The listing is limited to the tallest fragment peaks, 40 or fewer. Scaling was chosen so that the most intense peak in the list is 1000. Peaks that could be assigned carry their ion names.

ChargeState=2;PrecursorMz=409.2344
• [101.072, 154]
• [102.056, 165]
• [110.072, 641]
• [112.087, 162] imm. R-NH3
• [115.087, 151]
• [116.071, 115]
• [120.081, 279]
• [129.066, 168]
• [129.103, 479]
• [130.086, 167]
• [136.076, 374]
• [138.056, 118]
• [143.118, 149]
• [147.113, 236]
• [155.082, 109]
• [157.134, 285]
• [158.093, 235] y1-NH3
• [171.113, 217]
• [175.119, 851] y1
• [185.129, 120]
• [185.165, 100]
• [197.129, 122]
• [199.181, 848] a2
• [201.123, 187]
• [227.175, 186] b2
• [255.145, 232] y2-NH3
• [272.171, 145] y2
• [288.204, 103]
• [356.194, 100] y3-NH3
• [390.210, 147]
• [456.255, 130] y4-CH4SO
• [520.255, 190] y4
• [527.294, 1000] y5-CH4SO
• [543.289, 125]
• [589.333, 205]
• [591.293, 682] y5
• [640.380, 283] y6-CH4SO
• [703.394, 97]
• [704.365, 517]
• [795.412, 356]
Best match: LLAM[+15.9949]TPR - 99%
Mods: oxidation on M4 | Error: +1.8 ppm | Bonds covered: 4 of 6 | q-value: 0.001 | Protein match: Adenylosuccinate lyase (purB, A0ABR4RCY5) | Observed mass: 816.454 Da | Order taken from the database: M4-T5

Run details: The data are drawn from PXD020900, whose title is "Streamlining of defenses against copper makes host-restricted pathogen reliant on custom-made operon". Source organism: Bordetella bronchiseptica. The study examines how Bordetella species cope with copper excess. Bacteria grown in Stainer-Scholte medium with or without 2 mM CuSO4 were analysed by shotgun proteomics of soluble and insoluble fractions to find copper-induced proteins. Sample details: material: cells; medium: Stainer-Scholte medium. Proteins were subjected to digestion with trypsin. Spectrometer: Q Exactive.